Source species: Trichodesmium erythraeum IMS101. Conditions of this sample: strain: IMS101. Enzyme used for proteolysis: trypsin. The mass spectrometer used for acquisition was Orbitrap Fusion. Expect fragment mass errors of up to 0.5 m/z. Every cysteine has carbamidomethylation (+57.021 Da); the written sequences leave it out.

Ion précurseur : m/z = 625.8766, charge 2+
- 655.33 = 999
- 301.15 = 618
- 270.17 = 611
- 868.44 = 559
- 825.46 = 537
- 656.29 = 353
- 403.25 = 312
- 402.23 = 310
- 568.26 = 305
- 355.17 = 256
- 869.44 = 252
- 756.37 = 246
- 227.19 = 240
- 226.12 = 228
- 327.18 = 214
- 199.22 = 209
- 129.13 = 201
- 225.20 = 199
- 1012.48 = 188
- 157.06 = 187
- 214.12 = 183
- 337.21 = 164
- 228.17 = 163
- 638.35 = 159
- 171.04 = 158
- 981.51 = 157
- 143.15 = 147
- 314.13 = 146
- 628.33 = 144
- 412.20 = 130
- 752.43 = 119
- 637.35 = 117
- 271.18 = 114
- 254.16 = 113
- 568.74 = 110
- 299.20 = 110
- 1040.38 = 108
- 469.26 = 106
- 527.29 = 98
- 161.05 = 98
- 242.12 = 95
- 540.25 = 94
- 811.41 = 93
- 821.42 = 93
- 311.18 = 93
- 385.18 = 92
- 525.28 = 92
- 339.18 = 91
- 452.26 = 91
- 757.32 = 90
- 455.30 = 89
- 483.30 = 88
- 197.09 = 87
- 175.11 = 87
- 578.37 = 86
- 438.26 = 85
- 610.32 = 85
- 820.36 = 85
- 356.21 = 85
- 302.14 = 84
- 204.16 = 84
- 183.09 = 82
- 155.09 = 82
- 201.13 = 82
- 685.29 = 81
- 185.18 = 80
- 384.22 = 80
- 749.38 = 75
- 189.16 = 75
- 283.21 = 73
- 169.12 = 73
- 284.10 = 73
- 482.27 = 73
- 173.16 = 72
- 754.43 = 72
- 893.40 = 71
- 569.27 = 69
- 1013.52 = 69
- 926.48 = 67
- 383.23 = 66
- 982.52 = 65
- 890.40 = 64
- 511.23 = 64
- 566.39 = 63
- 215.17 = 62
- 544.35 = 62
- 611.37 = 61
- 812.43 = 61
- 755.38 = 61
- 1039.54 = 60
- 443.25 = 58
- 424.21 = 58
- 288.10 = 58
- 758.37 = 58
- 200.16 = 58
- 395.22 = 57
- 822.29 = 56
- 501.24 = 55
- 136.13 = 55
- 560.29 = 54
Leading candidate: GVLLGGVPGVTPGK
How sure: 0.99
Mods: none; Elemental formula: C57H99N15O16; Monoisotopic mass: 1249.7394 Da; Explained intensity: 43%; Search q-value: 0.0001; Protein: Alanine dehydrogenase (Tery_3174, Q10ZM3); Protein's organism: Trichodesmium erythraeum; Order not fixed by the main ion series: G1-V2, P8-G9, G13-K14
Explained peaks:
m/z 129.13: a2+ or y1-H2O+
m/z 157.06: b2+
m/z 204.16: y2+
m/z 242.12: a3+
m/z 270.17: b3+
m/z 283.21: y3-H2O+
m/z 301.15: y3+
m/z 355.17: a4+
m/z 383.23: b4+
m/z 384.22: y4-H2O+
m/z 385.18: y4-NH3+
m/z 402.23: y4+
m/z 412.20: a5+
m/z 469.26: a6+
m/z 483.30: y5-H2O+
m/z 501.24: y5+
m/z 540.25: y6-H2O+
m/z 578.37: b7-H2O+
m/z 637.35: y7-H2O+
m/z 638.35: y7-NH3+
m/z 655.33: y7+
m/z 656.29: y7+ isotope
m/z 754.43: y8+
m/z 811.41: y9+
m/z 812.43: y9+ isotope
m/z 868.44: y10+
m/z 869.44: y10+ isotope
m/z 981.51: y11+
m/z 982.52: y11+ isotope